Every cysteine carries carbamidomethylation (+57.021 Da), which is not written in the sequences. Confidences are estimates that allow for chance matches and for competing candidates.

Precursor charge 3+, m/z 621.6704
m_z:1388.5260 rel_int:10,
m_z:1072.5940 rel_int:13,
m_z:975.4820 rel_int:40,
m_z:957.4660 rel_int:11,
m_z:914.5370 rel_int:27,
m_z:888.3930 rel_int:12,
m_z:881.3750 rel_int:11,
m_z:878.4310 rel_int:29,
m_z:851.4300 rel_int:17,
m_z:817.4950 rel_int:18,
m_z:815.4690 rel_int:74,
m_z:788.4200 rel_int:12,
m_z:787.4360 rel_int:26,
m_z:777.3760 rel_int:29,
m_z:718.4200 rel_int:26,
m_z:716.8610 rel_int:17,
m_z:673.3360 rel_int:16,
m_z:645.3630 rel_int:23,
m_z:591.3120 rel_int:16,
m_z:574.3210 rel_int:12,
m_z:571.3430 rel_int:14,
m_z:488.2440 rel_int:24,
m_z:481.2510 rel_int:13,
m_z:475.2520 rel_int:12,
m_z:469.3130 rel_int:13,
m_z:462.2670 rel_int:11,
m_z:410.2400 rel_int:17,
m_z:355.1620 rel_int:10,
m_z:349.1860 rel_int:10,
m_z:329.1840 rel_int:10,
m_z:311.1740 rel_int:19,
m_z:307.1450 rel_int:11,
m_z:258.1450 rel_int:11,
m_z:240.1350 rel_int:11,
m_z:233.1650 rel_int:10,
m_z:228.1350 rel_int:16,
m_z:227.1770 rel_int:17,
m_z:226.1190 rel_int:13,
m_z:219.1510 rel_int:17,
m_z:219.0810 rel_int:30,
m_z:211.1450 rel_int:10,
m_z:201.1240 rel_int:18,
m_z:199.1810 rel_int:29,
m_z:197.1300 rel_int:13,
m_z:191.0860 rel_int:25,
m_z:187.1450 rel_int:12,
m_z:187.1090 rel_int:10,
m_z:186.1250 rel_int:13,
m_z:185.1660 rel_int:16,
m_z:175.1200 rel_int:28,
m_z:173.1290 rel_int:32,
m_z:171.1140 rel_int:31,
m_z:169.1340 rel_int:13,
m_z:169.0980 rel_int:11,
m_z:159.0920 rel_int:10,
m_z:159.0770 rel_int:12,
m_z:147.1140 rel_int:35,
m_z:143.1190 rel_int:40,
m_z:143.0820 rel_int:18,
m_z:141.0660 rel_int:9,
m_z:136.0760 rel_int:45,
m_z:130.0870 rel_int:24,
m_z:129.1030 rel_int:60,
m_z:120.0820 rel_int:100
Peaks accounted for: imm. F = 120.0820, y1 = 175.1200, y3 = 349.1860, y4 = 462.2670, y9^2 = 488.2440, b5 = 571.3430, y5 = 591.3120, b6 = 718.4200, y7 = 777.3760, b7 = 817.4950, y8 = 878.4310, y9-H2O = 957.4660, y9 = 975.4820
Peptide candidates:
1. KTEIVFVAPTGEEISSR: 0.98
Molecular formula: C82H135N21O28
Calculated monoisotopic mass: 1861.9785 Da
Precursor error: +5.8 ppm
Explained intensity: 27%
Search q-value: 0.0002

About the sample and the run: Derived from Arabidopsis thaliana. Recorded for this sample: strain: Col-0; genotype: wild type; material: seedlings (cotyledons); treatment: lincomycin; time: 6 days after sowing; extract: soluble protein fraction. Proteins were cut into peptides with trypsin. Instrument for these spectra: Q Exactive.